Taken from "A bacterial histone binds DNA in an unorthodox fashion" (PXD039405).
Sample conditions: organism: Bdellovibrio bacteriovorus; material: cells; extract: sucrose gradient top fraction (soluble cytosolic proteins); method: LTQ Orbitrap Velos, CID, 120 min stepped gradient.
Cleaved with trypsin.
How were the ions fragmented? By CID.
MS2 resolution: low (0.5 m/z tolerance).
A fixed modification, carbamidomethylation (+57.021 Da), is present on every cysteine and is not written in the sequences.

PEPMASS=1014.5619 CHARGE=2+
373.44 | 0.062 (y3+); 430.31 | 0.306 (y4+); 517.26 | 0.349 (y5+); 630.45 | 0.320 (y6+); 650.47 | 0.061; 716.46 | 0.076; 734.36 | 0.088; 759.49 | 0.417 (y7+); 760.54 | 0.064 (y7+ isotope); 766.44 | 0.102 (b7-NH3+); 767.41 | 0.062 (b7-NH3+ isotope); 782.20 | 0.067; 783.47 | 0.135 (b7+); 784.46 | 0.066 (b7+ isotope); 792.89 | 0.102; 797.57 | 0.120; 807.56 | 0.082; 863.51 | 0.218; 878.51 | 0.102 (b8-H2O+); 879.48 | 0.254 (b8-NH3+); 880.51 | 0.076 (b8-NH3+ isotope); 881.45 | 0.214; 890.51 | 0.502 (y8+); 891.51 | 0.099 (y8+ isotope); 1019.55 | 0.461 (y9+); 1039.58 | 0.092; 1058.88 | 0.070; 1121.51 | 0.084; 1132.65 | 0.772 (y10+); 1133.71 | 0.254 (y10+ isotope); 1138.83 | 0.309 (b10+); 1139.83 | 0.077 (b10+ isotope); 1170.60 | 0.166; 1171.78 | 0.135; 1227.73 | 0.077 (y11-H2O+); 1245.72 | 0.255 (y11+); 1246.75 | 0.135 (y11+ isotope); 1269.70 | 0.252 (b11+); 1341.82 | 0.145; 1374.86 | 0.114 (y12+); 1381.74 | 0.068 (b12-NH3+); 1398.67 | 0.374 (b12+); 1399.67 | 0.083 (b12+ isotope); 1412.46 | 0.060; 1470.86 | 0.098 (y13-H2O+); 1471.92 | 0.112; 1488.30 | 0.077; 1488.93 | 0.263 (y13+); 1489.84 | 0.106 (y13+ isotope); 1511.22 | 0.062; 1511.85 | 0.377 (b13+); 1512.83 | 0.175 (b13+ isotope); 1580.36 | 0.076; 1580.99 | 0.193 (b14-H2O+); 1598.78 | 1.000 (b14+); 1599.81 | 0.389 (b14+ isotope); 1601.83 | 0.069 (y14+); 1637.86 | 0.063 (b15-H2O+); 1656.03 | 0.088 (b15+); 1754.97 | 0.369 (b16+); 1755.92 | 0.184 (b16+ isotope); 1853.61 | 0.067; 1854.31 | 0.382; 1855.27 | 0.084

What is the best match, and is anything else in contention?
VVDLLNEIIEMEISGVVR [0.99]

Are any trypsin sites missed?
Missed cleavages: none.